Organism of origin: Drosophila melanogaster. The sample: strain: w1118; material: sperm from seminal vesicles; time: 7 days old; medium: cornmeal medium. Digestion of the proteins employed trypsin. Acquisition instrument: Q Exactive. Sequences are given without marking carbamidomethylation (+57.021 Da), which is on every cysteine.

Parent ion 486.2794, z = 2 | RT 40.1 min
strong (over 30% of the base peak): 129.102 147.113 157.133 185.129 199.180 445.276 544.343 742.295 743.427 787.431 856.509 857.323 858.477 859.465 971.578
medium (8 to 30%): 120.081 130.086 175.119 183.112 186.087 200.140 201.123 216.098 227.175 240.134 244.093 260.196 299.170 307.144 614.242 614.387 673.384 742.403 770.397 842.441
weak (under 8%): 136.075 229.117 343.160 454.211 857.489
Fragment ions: y1 +K (147.113), y2 +L (260.196), y4 +GQ (445.276), y5 +V (544.343), y6 +E (673.384), y7 +N (787.431), y8 +A (858.477), b2 +LA (185.129), b3 +N (299.170), y1-18 (129.102), y1-17 (130.086), y7-17 (770.397), a2 (157.133), internal AN (186.087), internal NE-28 (216.098), internal NE (244.093), internal NEV (343.160)
Best candidate: LANEVGQLK 99%
Modifications: none
Mass error: -0.5 ppm
Intensity explained: 52%
Bond coverage: 7 of 8
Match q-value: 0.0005
Protein: Uridine phosphorylase (Dmel\CG3788, Q8T8S2)
Residues: 13-21
Measured neutral mass: 970.544 Da
Probable second peptide in the scan: IDGACFCK/2 at m/z 485.71, with b2 (229.117), y2 (307.144), y3 (454.211), y4 (614.242), y6 (742.295), y7 (857.323)